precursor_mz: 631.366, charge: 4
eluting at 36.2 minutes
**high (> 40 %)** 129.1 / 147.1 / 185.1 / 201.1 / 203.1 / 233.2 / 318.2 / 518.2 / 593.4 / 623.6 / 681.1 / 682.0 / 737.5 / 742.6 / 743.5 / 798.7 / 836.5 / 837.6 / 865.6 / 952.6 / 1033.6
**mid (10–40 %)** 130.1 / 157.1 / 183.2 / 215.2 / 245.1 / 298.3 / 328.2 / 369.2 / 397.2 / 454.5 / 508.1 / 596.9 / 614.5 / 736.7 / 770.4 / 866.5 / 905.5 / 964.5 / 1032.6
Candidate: SPIPIRVEAAQPAVEKPEIKPPR
Est. probability: 90%
PTMs: none
Elemental formula: C114H192N32O32
Backbone bonds with an ion: 6 of 22
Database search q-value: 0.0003
Precursor neutral mass: 2521.435 Da
Stretches of unproven order: S1-P2, P4-Q11, P12-E15, P17-K20, P21-R23
Annotated peaks: 369.2 y3+; 836.5 y7+; 964.5 y8+; 681.1 y12++; 454.5 y12+++; 742.6 y20+++; 185.1 b2+; 298.3 b3+; 157.1 a2+ or y1-H2O+

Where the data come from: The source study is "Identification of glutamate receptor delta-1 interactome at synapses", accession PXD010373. The sample was sourced from Mus musculus. Experimental condition: strain: Swiss; material: brain synaptic membrane fraction; time: postnatal day 15; extract: immunoprecipitation, on-bead tryptic digest. Protease: trypsin. How were the spectra acquired? On Orbitrap Fusion Lumos, using HCD. Low-resolution MS/MS; allow 0.5 m/z on fragment masses.